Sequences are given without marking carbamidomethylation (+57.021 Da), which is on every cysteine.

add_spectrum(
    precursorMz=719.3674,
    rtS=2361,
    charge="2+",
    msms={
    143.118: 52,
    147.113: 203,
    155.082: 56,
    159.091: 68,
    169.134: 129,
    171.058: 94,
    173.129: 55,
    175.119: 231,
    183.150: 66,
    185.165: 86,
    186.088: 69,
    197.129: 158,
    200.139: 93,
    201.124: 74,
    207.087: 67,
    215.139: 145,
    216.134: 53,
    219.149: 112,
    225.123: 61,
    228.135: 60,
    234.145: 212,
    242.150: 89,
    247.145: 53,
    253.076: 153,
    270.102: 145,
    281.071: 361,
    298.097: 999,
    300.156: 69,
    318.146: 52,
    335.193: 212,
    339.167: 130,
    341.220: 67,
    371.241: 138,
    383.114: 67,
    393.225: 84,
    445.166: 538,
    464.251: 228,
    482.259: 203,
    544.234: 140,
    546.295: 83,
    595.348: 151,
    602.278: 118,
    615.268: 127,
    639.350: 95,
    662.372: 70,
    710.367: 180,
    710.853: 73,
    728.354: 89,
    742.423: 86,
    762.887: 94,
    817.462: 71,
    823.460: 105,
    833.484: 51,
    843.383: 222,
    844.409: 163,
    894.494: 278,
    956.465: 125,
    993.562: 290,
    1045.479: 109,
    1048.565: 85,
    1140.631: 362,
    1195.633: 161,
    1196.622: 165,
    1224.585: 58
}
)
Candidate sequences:
1. CHFVAIDIFTSK	99%
PTMs: only the fixed ones
Elemental formula: C66H100N16O18S
Matched intensity: 57%
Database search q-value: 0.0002
Precursor neutral mass: 1436.720 Da
Residues the ladder does not order: none
Explained peaks: 147.113 y1 | 216.134 y2-H2O | 219.149 int. FV-CO | 234.145 y2 | 247.145 int. FV | 270.102 a2 | 298.097 b2 | 300.156 int. AID | 335.193 y3 | 445.166 b3 | 464.251 y4-H2O | 482.259 y4 | 544.234 b4 | 595.348 y5 | 615.268 b5 | 639.350 y11²⁺ | 710.367 y6 | 710.853 p-NH3²⁺ | 728.354 b6 | 823.460 y7 | 843.383 b7 | 894.494 y8 | 956.465 b8 | 993.562 y9 | 1140.631 y10

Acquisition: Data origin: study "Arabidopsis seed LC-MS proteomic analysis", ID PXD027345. This one is from Arabidopsis thaliana. Recorded for this sample: strain: Columbia-0; material: germinating seeds; genotype: wild type; extract: total protein, chloroform/methanol precipitation, tryptic digest. Peptides were generated by digestion with trypsin. Tandem mass spectra were obtained on Q Exactive HF by means of HCD fragmentation.